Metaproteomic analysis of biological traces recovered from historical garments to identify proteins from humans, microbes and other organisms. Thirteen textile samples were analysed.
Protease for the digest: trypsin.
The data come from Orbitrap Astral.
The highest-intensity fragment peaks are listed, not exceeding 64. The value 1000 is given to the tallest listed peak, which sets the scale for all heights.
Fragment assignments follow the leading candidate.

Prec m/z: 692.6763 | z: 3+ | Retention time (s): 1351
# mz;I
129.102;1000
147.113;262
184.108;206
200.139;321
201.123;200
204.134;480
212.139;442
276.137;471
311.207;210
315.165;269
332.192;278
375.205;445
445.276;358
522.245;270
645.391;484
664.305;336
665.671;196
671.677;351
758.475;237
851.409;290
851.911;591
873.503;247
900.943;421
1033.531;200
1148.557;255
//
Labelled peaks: 147.113: y1+ | 204.134: y2+ | 332.192: y3+ | 445.276: y4+ | 645.391: y6+ | 758.475: y7+ | 873.503: y8+ | 1033.531: y9+ | 1148.557: y10+ | 851.409: y14++ | 900.943: y15++ | 276.137: b2+ | 375.205: b3+ | 522.245: b8++ | 129.102: y1-H2O+ | 315.165: y3-NH3+ | 212.139: b2-CH4SO+ | 311.207: b3-CH4SO+ | 201.123: internal LS | 851.911: y14++ isotope
Candidate: M(ox)KVFYDKDC(cam)DLSIIQGK, firm, 99%
PTMs: oxidation on M1 and carbamidomethylation on C9 | Monoisotopic mass: 2075.0067 Da | Mass error: +0.2 ppm | Explained intensity: 84% | Backbone bonds with an ion: 11 of 16 | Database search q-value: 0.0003 | Neutral mass: 2075.007 Da | Order taken from the database: M1-K2, F4-K7, S12-I13